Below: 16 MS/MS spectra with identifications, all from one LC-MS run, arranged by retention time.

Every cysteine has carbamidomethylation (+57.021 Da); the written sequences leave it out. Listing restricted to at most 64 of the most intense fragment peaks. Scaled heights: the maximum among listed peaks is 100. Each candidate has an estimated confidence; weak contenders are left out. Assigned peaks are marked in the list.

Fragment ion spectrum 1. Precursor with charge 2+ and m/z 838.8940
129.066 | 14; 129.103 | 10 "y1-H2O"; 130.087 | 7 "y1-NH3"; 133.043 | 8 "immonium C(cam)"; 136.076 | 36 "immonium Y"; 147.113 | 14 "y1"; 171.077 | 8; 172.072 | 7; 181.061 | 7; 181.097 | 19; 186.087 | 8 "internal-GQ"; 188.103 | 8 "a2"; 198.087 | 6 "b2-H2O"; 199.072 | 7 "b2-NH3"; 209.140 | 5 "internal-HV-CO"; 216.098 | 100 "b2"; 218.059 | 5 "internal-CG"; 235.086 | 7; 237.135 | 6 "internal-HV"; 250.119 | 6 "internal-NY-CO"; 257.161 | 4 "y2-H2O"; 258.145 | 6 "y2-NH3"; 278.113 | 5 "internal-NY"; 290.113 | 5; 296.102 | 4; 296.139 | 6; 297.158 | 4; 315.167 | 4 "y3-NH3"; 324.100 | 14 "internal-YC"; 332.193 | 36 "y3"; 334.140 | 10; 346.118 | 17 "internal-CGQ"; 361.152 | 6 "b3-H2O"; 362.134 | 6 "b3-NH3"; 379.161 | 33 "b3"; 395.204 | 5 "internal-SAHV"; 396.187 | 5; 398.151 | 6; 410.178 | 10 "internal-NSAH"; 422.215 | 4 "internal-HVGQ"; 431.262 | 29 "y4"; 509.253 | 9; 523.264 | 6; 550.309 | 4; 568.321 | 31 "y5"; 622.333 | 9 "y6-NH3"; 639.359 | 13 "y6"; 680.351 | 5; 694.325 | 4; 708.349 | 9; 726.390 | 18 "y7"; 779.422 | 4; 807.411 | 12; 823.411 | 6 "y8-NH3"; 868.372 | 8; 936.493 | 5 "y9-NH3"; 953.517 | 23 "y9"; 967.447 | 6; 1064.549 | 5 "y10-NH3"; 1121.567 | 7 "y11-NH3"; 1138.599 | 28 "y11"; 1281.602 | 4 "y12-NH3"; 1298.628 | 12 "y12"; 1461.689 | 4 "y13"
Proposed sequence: TNYCGQLNSAHVGQK
P(correct): 99%
Chemical formula: C69H109N23O24S | Calculated mass: 1675.7737 Da | Precursor error: -0.1 ppm | Matched intensity: 77% | Cleavages seen: 10 of 14 | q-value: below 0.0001 | Species: Proteus mirabilis | Neutral mass: 1675.773 Da

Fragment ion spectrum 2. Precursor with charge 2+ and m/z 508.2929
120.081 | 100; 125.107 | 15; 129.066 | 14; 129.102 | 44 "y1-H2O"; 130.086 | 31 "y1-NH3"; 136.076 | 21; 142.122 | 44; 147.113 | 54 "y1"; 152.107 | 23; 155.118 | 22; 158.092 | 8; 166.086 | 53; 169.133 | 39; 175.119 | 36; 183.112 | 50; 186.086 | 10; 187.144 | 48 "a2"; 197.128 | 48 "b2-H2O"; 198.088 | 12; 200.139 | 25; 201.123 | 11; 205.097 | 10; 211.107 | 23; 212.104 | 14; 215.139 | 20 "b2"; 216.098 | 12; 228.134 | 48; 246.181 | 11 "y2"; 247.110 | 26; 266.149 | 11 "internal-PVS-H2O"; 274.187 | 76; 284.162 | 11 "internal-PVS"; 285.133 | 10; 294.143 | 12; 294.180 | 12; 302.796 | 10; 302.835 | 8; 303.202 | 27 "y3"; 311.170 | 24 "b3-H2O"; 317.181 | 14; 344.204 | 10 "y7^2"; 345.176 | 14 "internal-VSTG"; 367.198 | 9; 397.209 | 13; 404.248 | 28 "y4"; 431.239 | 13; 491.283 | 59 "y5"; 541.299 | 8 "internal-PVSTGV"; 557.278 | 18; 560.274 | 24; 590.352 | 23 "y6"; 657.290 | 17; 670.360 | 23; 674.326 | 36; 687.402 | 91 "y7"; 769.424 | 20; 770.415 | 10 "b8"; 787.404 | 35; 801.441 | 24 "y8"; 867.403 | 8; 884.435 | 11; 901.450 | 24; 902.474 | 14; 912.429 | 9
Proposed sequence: LTNPVSTGVK
P(correct): 99%
Chemical formula: C44H78N12O15 | Calculated mass: 1014.5710 Da | Precursor error: +0.3 ppm | Matched intensity: 37% | Cleavages seen: 8 of 9 | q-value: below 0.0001 | Species: Proteus mirabilis | Neutral mass: 1014.571 Da

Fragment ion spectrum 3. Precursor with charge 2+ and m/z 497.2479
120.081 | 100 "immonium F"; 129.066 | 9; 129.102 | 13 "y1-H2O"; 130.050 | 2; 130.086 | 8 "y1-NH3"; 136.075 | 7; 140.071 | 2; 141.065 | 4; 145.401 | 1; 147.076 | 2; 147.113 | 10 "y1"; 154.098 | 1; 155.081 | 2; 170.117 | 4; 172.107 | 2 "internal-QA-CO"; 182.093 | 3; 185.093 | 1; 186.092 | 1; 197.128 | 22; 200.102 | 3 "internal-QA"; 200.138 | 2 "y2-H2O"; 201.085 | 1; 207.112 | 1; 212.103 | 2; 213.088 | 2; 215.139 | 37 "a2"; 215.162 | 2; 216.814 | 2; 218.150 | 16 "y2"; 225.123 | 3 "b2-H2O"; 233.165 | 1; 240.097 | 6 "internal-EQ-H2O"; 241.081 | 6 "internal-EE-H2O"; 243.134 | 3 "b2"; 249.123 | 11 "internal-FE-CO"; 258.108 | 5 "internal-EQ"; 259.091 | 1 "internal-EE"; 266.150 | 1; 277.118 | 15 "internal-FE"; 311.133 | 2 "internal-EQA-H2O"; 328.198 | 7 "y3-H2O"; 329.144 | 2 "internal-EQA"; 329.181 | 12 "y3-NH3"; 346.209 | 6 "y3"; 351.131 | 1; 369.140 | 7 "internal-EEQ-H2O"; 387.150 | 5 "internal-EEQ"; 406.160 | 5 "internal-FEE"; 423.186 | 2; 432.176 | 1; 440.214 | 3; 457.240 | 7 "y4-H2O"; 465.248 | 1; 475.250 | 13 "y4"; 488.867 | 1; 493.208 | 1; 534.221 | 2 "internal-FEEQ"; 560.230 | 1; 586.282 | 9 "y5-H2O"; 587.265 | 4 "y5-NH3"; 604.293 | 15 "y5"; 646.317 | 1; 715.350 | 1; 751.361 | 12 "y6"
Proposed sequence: ELFEEQAK
P(correct): 99%
Chemical formula: C44H68N10O16 | Calculated mass: 992.4815 Da | Precursor error: -0.2 ppm | Matched intensity: 80% | Cleavages seen: 6 of 7 | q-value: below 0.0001 | Species: Proteus mirabilis | Neutral mass: 992.481 Da

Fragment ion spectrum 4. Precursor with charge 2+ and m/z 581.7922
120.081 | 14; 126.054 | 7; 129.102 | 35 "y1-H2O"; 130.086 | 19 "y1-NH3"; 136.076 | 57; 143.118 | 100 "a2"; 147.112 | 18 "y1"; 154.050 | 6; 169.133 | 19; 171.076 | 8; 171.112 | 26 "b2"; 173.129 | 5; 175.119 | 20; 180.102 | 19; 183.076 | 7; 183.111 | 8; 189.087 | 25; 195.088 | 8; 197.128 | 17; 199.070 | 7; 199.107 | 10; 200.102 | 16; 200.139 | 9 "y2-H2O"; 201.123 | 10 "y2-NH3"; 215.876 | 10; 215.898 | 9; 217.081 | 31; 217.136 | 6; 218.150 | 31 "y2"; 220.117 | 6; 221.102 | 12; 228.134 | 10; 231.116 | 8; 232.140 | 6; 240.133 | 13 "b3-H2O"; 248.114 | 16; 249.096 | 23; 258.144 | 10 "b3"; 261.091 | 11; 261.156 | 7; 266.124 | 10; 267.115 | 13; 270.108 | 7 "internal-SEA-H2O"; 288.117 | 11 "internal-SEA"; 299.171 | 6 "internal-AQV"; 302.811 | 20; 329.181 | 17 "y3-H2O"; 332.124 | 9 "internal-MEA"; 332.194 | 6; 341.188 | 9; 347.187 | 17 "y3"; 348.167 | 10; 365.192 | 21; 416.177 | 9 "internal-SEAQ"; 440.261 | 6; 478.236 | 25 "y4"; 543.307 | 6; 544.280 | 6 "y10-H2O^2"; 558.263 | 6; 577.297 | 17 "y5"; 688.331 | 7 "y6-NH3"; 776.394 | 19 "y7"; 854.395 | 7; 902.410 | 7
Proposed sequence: GLSEAQVMEAK
P(correct): 99%
Chemical formula: C48H83N13O18S | Calculated mass: 1161.5700 Da | Precursor error: -0.1 ppm | Matched intensity: 44% | Cleavages seen: 8 of 10 | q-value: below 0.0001 | Species: Proteus mirabilis | Neutral mass: 1161.570 Da

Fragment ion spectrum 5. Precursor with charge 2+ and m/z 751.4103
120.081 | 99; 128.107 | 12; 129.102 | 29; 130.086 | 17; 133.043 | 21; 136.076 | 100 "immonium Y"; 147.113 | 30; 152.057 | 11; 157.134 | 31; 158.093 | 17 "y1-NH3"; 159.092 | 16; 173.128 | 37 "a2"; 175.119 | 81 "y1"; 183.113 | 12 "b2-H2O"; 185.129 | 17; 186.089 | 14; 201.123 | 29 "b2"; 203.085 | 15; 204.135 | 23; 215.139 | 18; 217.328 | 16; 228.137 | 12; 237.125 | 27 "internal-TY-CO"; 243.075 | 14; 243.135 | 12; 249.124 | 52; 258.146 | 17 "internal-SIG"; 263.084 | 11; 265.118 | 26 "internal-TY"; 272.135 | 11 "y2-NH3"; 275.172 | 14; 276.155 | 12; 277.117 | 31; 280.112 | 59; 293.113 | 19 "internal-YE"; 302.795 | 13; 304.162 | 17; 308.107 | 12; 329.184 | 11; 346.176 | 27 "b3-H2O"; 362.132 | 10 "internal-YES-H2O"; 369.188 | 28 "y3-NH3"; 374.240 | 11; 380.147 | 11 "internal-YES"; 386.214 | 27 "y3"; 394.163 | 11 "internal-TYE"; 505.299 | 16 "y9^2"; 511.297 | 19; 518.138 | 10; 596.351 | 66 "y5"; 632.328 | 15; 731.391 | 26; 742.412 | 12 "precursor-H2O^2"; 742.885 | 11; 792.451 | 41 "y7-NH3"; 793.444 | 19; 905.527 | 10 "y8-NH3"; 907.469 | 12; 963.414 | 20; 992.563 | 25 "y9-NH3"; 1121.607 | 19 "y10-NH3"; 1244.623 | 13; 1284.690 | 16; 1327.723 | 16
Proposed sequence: VTYESIGRPLPNR
P(correct): 90%
Chemical formula: C66H108N20O20 | Calculated mass: 1500.8049 Da | Precursor error: +0.8 ppm | Matched intensity: 45% | Cleavages seen: 5 of 12 | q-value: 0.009 | Species: Proteus mirabilis | Neutral mass: 1500.806 Da

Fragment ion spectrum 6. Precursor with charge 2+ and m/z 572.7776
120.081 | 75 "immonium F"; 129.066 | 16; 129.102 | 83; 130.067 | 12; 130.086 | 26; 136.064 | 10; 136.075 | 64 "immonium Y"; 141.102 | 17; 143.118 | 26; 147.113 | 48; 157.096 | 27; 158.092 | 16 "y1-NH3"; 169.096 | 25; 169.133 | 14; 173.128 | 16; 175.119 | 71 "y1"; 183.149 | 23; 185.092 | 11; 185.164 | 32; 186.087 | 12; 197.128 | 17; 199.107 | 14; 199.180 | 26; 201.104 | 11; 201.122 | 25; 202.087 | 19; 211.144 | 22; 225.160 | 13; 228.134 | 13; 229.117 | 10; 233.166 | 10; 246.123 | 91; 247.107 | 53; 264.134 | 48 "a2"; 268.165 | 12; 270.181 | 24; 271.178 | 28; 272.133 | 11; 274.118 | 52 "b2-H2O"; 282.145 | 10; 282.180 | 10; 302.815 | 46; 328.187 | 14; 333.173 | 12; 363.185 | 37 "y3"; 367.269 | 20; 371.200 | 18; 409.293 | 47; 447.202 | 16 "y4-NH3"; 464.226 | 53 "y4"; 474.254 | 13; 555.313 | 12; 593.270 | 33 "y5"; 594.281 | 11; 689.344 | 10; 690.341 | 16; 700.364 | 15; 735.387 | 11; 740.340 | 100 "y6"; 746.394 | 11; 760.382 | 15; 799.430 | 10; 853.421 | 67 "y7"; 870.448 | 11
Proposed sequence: QYIFETGMR
P(correct): 99%
Chemical formula: C51H77N13O15S | Calculated mass: 1143.5383 Da | Precursor error: +2.1 ppm | Matched intensity: 36% | Cleavages seen: 6 of 8 | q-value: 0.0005 | Species: Proteus mirabilis | Neutral mass: 1143.541 Da

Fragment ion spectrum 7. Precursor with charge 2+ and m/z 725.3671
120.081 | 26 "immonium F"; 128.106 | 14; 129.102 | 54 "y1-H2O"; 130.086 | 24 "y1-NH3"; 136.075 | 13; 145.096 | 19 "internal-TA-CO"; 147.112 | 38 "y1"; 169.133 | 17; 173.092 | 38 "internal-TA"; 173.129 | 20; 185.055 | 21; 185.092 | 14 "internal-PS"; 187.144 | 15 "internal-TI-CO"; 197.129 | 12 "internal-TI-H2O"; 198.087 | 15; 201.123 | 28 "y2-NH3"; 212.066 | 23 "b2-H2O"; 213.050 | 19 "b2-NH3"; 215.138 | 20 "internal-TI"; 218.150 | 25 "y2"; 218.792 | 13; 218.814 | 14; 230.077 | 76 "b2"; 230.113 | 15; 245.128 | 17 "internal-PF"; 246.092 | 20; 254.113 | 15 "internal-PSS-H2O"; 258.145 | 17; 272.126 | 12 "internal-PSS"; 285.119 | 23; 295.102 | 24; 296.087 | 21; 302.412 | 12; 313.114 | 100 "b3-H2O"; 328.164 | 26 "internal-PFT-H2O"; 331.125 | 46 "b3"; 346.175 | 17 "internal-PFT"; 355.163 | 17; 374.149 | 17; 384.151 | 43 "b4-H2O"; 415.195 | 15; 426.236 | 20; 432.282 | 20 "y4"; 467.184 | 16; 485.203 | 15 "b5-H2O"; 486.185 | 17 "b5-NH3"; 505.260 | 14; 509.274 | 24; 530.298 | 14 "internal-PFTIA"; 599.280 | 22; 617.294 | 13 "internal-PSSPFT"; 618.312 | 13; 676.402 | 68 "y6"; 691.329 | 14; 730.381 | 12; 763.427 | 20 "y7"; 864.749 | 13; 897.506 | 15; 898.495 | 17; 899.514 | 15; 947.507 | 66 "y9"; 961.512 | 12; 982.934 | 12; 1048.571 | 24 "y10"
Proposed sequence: DNTATPSSPFTIAK
P(correct): 99%
Chemical formula: C63H100N16O23 | Calculated mass: 1448.7147 Da | Precursor error: +3.4 ppm | Matched intensity: 65% | Cleavages seen: 9 of 13 | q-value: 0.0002 | Species: Proteus mirabilis | Neutral mass: 1448.720 Da

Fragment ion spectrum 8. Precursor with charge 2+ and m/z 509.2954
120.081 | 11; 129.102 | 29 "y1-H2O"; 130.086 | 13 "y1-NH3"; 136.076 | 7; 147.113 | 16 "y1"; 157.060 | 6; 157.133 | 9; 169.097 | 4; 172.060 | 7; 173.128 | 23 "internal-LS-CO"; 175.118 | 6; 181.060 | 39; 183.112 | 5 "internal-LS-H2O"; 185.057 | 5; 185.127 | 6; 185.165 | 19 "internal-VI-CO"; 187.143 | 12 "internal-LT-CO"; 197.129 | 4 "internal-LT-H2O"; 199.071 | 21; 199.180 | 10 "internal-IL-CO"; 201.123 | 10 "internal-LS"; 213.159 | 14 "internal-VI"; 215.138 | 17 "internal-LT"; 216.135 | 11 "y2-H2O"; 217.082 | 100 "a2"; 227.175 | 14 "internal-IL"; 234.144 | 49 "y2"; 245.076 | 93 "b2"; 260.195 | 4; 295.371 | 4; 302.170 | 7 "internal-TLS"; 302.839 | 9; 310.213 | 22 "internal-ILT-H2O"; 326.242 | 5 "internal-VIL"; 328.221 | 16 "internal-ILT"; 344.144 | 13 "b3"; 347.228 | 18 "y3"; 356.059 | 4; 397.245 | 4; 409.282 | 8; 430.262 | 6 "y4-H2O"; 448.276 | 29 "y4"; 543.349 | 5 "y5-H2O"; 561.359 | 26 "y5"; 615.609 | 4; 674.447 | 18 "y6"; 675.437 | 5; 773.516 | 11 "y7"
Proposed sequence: DEVILTLSK
P(correct): 99%
Chemical formula: C45H80N10O16 | Calculated mass: 1016.5754 Da | Precursor error: +0.9 ppm | Matched intensity: 79% | Cleavages seen: 7 of 8 | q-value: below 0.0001 | Species: Proteus mirabilis | Neutral mass: 1016.576 Da

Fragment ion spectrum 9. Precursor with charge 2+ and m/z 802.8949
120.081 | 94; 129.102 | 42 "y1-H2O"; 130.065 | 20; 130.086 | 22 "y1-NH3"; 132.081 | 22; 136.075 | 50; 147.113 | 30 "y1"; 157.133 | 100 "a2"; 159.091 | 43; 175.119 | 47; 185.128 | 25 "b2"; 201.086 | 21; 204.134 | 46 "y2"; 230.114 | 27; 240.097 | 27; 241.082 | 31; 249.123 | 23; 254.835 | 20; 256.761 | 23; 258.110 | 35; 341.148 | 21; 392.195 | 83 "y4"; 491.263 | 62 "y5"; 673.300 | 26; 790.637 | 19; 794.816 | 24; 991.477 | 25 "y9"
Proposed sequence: AIQETAEELEVGMGK
P(correct): 90%
Chemical formula: C67H113N17O26S | Calculated mass: 1603.7763 Da | Precursor error: -0.7 ppm | Matched intensity: 43% | Cleavages seen: 6 of 14 | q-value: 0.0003 | Species: Proteus mirabilis | Neutral mass: 1603.775 Da

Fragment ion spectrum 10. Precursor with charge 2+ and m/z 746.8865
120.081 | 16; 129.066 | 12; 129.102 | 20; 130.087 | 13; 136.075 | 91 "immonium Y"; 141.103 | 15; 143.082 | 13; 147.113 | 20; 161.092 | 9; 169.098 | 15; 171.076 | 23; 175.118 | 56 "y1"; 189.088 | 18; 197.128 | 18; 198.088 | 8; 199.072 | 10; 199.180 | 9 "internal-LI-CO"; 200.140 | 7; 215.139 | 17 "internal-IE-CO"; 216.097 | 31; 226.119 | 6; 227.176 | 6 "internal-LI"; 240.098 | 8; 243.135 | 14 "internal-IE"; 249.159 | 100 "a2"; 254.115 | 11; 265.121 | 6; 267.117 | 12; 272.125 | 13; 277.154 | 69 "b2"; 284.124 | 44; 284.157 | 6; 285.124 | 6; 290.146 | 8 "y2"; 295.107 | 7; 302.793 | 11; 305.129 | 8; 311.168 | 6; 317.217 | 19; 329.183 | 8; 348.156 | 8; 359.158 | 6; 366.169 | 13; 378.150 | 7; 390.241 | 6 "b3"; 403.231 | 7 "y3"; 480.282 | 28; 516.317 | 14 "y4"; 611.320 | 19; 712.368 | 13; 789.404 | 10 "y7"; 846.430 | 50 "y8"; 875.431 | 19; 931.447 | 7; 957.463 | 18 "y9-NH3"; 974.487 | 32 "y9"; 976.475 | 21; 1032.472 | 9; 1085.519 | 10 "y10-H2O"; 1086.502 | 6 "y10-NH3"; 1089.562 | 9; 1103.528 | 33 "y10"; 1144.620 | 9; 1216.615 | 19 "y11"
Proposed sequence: YLIEQGGSEILDR
P(correct): 99%
Chemical formula: C65H105N17O23 | Calculated mass: 1491.7569 Da | Precursor error: +1.0 ppm | Matched intensity: 50% | Cleavages seen: 9 of 12 | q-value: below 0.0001 | Species: Proteus mirabilis | Neutral mass: 1491.758 Da
Apparently also in the isolation window: STTNLTYTMYGIK [z=2] - 147.113 y1, 189.088 b2, 317.217 y3, 480.282 y4, 611.320 y5, 712.368 y6, 875.431 y7, 976.475 y8, 1089.562 y9

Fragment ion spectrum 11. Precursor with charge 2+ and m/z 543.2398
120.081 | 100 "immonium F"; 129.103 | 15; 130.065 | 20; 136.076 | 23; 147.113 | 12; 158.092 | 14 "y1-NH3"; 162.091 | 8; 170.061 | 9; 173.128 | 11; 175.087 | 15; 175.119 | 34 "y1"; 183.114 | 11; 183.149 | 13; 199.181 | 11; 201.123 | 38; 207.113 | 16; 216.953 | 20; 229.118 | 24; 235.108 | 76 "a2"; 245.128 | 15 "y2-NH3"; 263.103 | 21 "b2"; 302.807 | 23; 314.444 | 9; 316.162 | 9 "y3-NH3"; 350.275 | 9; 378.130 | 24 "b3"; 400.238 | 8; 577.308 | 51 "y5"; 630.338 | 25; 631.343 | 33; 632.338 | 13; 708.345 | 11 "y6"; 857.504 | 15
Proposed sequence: DFDMPFASR
P(correct): 98%
Chemical formula: C48H68N12O15S | Calculated mass: 1084.4648 Da | Precursor error: +0.2 ppm | Matched intensity: 48% | Cleavages seen: 4 of 8 | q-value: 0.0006 | Species: Proteus mirabilis | Neutral mass: 1084.465 Da

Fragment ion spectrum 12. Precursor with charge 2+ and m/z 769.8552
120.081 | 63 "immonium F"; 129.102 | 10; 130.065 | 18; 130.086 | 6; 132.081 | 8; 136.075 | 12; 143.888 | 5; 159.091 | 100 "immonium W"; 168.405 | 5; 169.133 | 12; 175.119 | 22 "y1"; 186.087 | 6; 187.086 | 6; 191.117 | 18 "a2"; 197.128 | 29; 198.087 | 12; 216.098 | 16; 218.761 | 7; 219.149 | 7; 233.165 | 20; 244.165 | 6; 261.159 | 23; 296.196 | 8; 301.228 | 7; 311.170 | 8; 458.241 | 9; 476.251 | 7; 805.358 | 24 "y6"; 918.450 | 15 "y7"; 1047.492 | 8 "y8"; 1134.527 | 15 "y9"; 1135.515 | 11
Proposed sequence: AFWSEICENNIR
P(correct): 90%
Chemical formula: C67H99N19O21S | Calculated mass: 1537.6984 Da | Precursor error: -1.6 ppm | Matched intensity: 51% | Cleavages seen: 5 of 11 | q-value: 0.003 | Species: Proteus mirabilis | Neutral mass: 1537.696 Da

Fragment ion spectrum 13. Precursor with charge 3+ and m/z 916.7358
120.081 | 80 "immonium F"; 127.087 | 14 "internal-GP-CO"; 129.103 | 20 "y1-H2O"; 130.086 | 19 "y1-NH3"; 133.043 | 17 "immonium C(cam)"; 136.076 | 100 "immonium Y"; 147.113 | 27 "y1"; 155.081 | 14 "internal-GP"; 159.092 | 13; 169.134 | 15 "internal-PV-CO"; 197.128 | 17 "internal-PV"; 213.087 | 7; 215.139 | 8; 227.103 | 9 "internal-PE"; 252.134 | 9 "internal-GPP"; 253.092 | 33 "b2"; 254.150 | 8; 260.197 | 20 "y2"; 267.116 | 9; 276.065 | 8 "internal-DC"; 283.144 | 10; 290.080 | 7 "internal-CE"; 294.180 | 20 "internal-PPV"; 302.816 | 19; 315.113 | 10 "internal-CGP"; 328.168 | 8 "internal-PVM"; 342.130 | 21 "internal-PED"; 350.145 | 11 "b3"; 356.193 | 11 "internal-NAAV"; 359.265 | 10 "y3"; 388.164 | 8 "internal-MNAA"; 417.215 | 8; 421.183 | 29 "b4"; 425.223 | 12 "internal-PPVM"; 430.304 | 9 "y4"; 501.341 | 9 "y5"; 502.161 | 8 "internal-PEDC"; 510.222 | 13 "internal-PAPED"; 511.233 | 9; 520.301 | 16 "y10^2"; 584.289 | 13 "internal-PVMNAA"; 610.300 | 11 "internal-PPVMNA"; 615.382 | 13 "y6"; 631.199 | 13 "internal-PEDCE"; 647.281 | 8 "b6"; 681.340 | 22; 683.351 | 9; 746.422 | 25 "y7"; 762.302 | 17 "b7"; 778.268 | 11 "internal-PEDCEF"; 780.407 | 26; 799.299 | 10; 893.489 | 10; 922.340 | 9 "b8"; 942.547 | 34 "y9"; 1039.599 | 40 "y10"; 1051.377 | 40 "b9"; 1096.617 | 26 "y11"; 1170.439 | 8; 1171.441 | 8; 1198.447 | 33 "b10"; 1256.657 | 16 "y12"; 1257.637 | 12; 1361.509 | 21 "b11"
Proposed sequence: DHPAPEDCEFYMCGPPVMNAAVIK
P(correct): 99%
Chemical formula: C119H178N30O37S4 | Calculated mass: 2747.1852 Da | Precursor error: +0.1 ppm | Matched intensity: 83% | Cleavages seen: 20 of 23 | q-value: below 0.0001 | Species: Proteus mirabilis | Neutral mass: 2747.186 Da

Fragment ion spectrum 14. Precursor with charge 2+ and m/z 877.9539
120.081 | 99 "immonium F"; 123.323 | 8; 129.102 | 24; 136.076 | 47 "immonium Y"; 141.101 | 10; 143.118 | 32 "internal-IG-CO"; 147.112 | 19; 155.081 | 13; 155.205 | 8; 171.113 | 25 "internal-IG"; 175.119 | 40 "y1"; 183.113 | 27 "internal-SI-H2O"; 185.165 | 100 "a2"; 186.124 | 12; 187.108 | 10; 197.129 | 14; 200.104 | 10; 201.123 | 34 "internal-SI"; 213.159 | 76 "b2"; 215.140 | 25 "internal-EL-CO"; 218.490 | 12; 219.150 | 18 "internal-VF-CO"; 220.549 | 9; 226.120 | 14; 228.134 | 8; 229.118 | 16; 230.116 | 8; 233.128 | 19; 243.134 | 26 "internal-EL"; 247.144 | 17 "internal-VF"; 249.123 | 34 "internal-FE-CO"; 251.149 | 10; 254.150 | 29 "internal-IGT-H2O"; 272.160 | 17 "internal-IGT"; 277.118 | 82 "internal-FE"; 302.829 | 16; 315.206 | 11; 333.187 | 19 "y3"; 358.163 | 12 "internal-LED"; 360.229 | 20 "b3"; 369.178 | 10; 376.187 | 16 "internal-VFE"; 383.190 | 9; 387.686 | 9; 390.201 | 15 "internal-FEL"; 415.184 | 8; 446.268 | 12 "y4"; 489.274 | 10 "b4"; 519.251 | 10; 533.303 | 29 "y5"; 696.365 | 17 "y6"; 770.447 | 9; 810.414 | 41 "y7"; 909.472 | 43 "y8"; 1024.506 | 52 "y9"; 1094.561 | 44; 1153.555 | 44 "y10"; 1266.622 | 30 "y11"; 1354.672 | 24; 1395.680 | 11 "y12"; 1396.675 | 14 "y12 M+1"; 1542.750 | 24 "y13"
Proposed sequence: IVFELEDVNYSIGTR
P(correct): 99%
Chemical formula: C79H123N19O26 | Calculated mass: 1753.8887 Da | Precursor error: +2.6 ppm | Matched intensity: 75% | Cleavages seen: 12 of 14 | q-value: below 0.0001 | Species: Proteus mirabilis | Neutral mass: 1753.893 Da

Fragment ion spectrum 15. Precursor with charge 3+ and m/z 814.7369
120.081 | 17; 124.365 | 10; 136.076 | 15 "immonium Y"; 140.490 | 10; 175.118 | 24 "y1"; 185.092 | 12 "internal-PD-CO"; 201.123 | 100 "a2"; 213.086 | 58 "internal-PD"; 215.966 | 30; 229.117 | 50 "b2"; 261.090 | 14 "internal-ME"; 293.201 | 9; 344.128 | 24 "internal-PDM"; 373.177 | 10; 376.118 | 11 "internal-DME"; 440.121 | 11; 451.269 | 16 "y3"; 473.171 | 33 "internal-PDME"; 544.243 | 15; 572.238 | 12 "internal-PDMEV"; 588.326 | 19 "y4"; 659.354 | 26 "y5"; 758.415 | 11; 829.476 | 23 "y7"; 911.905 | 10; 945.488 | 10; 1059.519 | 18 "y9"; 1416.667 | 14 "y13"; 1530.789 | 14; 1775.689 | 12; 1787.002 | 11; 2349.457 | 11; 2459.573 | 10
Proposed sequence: DLLPDMEVIGSNVDDAVAHYLR
P(correct): 90%
Chemical formula: C106H168N28O36S | Calculated mass: 2441.1897 Da | Precursor error: -0.3 ppm | Matched intensity: 70% | Cleavages seen: 8 of 21 | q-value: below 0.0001 | Species: Proteus mirabilis | Neutral mass: 2441.189 Da

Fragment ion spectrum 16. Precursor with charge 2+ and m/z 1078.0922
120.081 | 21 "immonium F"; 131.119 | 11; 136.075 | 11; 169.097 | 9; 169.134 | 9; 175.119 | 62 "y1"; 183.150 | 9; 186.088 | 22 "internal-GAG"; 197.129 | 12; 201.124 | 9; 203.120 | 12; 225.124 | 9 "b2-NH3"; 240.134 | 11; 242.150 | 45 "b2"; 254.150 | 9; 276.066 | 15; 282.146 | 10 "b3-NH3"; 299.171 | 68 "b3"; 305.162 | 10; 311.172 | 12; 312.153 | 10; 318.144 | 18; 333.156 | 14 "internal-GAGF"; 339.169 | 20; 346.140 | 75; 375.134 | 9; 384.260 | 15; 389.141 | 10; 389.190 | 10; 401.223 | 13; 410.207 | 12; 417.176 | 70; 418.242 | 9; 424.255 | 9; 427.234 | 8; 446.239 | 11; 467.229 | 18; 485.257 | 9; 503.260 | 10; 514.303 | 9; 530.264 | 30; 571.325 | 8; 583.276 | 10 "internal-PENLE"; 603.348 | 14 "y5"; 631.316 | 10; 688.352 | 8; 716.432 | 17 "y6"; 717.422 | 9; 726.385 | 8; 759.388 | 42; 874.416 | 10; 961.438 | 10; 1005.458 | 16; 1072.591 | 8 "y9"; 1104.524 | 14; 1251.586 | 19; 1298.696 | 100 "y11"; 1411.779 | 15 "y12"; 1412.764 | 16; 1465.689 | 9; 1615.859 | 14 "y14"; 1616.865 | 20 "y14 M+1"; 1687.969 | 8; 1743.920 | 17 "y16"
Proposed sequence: IQGIGAGFIPENLELSLLDR
P(correct): 99%
Chemical formula: C97H159N25O30 | Calculated mass: 2154.1685 Da | Precursor error: +0.6 ppm | Matched intensity: 40% | Cleavages seen: 10 of 19 | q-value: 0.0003 | Species: Proteus mirabilis | Neutral mass: 2154.170 Da

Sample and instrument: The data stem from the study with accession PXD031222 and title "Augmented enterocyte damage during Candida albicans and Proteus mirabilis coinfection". Organisms in this study: Candida albicans and Proteus mirabilis HI4320. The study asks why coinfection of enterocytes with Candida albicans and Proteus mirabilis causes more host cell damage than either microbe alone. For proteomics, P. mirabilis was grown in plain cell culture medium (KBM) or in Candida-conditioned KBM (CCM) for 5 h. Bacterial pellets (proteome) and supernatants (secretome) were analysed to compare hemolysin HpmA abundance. The sample: strain: HI4320; medium: KBM cell culture medium; treatment: none (unconditioned medium); time: 5 h. Digestion was done with trypsin. MS instrument: Q Exactive HF.